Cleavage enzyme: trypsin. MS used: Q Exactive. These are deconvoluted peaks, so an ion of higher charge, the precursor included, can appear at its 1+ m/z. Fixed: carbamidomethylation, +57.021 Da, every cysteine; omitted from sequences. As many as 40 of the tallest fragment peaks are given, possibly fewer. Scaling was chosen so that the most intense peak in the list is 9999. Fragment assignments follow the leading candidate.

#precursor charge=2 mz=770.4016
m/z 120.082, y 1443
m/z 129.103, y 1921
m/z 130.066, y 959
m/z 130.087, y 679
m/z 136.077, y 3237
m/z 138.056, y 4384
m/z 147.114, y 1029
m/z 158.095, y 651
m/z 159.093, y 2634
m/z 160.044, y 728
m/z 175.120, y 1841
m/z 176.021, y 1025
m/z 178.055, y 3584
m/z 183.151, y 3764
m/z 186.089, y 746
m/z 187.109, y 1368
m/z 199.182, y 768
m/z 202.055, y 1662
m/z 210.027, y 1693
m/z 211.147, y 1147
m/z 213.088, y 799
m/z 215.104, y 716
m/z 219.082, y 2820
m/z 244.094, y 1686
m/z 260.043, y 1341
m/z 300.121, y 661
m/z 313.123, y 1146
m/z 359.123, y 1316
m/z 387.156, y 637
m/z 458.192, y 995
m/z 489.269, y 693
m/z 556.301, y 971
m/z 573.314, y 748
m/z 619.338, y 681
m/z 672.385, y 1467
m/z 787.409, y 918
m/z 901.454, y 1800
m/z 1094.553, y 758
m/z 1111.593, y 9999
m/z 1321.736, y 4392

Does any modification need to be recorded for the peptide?
Yep: oxidation on M2.

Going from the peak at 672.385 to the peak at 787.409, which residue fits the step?
Between the peaks lies a gap of 115.024, matching aspartate (D), for which the residue mass is 115.027.

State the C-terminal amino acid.
Residue: arginine (R).

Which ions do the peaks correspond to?
- 158.095: y1-NH3
- 175.120: y1
- 219.082: b2
- 556.301: y10++
- 573.314: y5
- 672.385: y6
- 787.409: y7
- 901.454: y8
- 1111.593: y10
- 1321.736: y12

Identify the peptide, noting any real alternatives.
AM[Oxidation]PLPLNDVAQAQR
Confidence: confident, 99%